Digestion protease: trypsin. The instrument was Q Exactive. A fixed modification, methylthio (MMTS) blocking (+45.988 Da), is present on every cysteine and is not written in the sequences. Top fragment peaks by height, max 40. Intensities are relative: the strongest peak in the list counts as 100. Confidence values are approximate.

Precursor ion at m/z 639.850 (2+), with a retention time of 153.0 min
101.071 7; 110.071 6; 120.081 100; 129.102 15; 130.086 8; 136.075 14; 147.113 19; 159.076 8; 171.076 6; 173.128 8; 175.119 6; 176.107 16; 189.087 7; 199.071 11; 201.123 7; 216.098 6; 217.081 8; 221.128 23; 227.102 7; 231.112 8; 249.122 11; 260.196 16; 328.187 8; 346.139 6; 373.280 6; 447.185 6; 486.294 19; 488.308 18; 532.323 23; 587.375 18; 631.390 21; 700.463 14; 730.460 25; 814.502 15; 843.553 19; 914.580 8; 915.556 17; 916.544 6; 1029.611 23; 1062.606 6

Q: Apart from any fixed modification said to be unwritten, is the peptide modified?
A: None to report.

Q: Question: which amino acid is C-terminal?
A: Lysine, written K.

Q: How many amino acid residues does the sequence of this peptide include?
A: Length: 11 residues.

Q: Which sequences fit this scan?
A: ESFTNLVDILK [99%]

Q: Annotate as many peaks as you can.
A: y1 at 147.113 | y2 at 260.196 | y3 at 373.280 | y4 at 488.308 | y5 at 587.375 | y6 at 700.463 | y7 at 814.502 | y8 at 915.556 | b2 at 217.081 | y1-18 at 129.102 | y1-17 at 130.086 | b2-18 at 199.071 | b3-18 at 346.139 | b4-18 at 447.185 | a2 at 189.087 | int. TN at 216.098 | int. FT-28 at 221.128 | int. FT-18 at 231.112 | int. FT at 249.122 | int. LVD at 328.187 | immonium F at 120.081

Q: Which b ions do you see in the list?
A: b2.